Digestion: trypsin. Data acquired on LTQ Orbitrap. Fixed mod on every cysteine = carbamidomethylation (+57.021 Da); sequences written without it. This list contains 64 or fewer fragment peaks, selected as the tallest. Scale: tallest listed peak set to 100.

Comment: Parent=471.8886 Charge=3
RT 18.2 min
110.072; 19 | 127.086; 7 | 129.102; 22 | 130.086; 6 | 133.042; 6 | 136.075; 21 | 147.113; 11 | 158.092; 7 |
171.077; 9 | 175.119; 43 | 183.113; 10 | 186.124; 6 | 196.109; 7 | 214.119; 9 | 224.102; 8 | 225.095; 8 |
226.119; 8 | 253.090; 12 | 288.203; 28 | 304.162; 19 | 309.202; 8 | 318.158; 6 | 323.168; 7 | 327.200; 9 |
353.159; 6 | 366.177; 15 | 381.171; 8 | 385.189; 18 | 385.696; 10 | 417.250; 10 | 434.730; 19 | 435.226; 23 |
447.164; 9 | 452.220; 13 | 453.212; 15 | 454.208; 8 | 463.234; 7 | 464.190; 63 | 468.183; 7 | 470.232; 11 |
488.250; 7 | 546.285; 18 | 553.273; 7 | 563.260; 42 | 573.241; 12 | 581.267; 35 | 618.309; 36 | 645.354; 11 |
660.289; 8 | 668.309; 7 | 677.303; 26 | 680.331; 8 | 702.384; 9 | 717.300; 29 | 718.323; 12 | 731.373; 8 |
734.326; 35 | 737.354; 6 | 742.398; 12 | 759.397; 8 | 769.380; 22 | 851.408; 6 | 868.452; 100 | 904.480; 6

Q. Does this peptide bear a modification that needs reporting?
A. No, none.

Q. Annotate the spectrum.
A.
- 175.119: y1 +R
- 304.162: y2 +E
- 464.190: y3 +C
- 563.260: y4 +V
- 677.303: y5 +N
- 734.326: y6 +G
- 366.177: b3 +IDH
- 453.212: b4 +S
- 581.267: b5 +Q
- 680.331: b6 +V
- 737.354: b7 +G
- 851.408: b8 +N
- 158.092: y1-NH3
- 447.164: y3-NH3
- 660.289: y5-NH3
- 717.300: y6-NH3
- 553.273: a5
- 353.159: int. HSQ
- 468.183: int. DHSQ
- 110.072: imm. H
- 133.042: imm. C(cam)

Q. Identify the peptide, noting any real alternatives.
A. IDHSQVGNVCER
Probability correct: 99%

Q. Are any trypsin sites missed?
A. There are none.

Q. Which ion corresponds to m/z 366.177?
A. At m/z 366.177: b3, corresponding to the first 3 residues (IDH), charge 1+.

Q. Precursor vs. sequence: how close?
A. We calculate m/z 471.8895, so the error is -1.9 ppm.